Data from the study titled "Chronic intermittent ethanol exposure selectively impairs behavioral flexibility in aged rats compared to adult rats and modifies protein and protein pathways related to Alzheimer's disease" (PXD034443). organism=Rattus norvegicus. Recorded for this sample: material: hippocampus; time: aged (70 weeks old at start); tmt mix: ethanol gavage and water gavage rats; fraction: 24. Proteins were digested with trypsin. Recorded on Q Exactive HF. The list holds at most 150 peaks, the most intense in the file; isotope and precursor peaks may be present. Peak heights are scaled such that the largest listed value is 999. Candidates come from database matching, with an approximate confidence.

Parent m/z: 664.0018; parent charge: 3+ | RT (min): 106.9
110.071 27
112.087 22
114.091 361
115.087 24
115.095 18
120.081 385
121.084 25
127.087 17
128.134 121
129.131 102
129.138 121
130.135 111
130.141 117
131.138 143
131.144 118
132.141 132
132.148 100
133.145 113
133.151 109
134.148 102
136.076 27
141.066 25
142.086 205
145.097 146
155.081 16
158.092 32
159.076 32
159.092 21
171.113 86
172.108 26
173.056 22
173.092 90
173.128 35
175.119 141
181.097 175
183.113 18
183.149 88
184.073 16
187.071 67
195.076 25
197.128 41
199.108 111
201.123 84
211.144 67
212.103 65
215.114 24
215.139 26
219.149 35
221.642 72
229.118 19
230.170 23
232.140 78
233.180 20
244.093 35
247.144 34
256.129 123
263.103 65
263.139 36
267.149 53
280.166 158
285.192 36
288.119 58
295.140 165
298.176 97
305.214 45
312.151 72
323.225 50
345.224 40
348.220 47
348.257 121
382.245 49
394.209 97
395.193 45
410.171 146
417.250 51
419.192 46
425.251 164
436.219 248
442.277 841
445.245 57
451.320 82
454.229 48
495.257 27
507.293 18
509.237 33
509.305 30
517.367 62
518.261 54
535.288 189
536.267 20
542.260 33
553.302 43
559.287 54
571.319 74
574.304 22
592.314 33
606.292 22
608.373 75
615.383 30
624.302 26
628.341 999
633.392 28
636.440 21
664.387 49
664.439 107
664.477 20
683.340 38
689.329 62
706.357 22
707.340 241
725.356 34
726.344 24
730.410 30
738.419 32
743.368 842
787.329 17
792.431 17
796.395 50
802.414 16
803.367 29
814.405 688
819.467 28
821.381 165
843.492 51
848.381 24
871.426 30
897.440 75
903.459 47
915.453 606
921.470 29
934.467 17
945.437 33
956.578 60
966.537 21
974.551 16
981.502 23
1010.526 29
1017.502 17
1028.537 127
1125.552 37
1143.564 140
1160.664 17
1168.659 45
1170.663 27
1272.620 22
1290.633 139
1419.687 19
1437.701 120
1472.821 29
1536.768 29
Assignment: [Acetyl]-VNPTVFFDITADGEPLGR
Est. probability: 0.99
Formula: C90H136N22O29
Intensity explained: 80%
Cleavages seen: 16 of 17
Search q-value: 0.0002
Precursor neutral mass: 1988.984 Da
Stretches of unproven order: P3-T4
Identified fragments:
mz,ion
175.119,y1
232.140,y2
345.224,y3
442.277,y4
221.642,y4^2+
571.319,y5
628.341,y6
743.368,y7
814.405,y8
915.453,y9
1028.537,y10
1143.564,y11
1290.633,y12
1437.701,y13
1536.768,y14
142.086,b1
256.129,b2
454.229,b4
553.302,b5
1419.687,b13
158.092,y1-NH3
215.114,y2-NH3
425.251,y4-NH3
725.356,y7-H2O
726.344,y7-NH3
796.395,y8-H2O
897.440,y9-H2O
1010.526,y10-H2O
1125.552,y11-H2O
1272.620,y12-H2O
436.219,b4-H2O
535.288,b5-H2O
536.267,b5-NH3
683.340,b6-NH3
945.437,b8-NH3
114.091,a1
145.097,internal-TA-CO
155.081,internal-TA-H2O
159.076,internal-AD-CO
171.113,internal-LG
173.056,internal-DG
173.092,internal-TA
173.128,internal-TV-CO
181.097,internal-PT-H2O
183.113,internal-TV-H2O
183.149,internal-PL-CO
187.071,internal-AD
197.128,internal-IT-H2O
199.108,internal-PT
201.123,internal-TV
211.144,internal-PL
212.103,internal-NP
215.139,internal-IT
219.149,internal-VF-CO
229.118,internal-DI
244.093,internal-ADG
247.144,internal-VF
263.103,internal-FD
280.166,internal-PTV-H2O
288.119,internal-TAD
298.176,internal-PTV
410.171,internal-FFD
445.245,internal-PTVF
495.257,internal-TVFF
509.237,internal-VFFD
592.314,internal-PTVFF
707.340,internal-PTVFFD
112.087,Imm-R-NH3
120.081,Imm-F
128.134,reporter
129.131,reporter
129.138,reporter
130.135,reporter
130.141,reporter
131.138,reporter
131.144,reporter
132.141,reporter
132.148,reporter
133.145,reporter
133.151,reporter
134.148,reporter
115.095,a1 M+1
121.084,Imm-F M+1